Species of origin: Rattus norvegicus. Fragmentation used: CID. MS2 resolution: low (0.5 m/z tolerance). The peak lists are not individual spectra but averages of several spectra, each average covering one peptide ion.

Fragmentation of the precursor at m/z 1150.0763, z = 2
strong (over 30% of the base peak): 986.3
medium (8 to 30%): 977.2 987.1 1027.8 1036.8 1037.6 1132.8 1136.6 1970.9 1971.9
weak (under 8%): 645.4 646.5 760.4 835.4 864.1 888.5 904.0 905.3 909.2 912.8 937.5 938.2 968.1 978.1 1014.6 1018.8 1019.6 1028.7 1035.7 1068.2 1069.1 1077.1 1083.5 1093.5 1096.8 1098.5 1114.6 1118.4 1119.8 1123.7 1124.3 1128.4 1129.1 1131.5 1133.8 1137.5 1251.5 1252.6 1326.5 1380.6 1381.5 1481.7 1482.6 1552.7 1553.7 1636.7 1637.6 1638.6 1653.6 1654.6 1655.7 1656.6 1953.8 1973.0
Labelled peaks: y18++ 986.3 | y19++ 1036.8 | y18-H2O++ 977.2 | y18+ M+1 1971.9 | y18+ 1970.9 | b19++ or y19-H2O++ 1027.8 | y10+ 1136.6 | b15+ 1654.6 | y6+ 645.4 | b15+ M+1 1655.7 | y11+ 1251.5 | y14+ 1552.7 | y13+ 1481.7 | y10+ M+1 1137.5 | y13+ M+1 1482.6 | y7+ 760.4 | y11+ M+1 1252.6 | y14+ M+1 1553.7 | y9+ 1035.7 | y17++ 937.5 | y12+ 1380.6 | y6+ M+1 646.5 | y8+ 888.5 | y12+ M+1 1381.5
Assignment: NLTPGYTATEDTFKDTANLVK
Estimated probability: 0.99
Monoisotopic mass: 2298.1380 Da
Share of listed intensity explained: 60%
Cleavages seen: 12 of 20
Protein: Low-density lipoprotein receptor-related protein 2 (Lrp2, P98158)
Organism: Rattus norvegicus
Order not fixed by the main ion series: N1-L2, G5-T7, T16-K21